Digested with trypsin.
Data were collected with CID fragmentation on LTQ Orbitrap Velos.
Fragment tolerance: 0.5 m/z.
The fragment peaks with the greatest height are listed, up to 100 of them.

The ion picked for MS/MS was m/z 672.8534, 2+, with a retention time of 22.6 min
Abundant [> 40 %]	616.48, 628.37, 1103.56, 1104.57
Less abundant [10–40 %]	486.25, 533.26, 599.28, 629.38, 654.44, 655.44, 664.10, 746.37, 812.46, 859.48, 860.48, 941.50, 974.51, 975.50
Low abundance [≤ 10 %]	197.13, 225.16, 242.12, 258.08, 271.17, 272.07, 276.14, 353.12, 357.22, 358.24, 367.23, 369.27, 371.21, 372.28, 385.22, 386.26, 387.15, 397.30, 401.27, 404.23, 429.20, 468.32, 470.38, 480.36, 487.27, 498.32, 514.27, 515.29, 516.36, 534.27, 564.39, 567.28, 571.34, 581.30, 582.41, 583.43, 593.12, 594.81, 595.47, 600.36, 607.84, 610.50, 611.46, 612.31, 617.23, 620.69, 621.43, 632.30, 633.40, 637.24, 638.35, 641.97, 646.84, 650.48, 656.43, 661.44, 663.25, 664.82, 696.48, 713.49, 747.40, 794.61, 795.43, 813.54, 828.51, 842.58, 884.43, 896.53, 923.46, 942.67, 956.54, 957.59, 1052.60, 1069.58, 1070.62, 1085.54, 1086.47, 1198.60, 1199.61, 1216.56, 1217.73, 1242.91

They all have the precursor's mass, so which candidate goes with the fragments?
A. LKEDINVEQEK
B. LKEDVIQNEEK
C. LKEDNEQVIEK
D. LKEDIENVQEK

A: LKEDINVEQEK. Totals of matched b and y ions: 19 for A, 13 for B, 14 for C and 17 for D.

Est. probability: 99%
Fragment ions: 242.12 = b2, 353.12 = b3-H2O, 371.21 = b3, 372.28 = b3 isotope, 386.26 = y3-H2O, 387.15 = y3-NH3, 404.23 = y3, 486.25 = b4, 487.27 = b4 isotope, 515.29 = y4-H2O, 516.36 = y4-H2O isotope, 533.26 = y4, 534.27 = y4 isotope, 571.34 = a5, 599.28 = b5, 600.36 = b5 isotope, 616.48 = y10++, 632.30 = y5, 633.40 = y5 isotope, 664.10 = p-H2O++, 746.37 = y6, 747.40 = y6 isotope, 795.43 = b7-NH3, 812.46 = b7, 813.54 = b7 isotope, 859.48 = y7, 860.48 = y7 isotope, 941.50 = b8, 942.67 = b8 isotope, 974.51 = y8, 975.50 = y8 isotope, 1069.58 = b9, 1070.62 = b9 isotope, 1085.54 = y9-H2O, 1103.56 = y9, 1104.57 = y9 isotope, 1198.60 = b10, 1199.61 = b10 isotope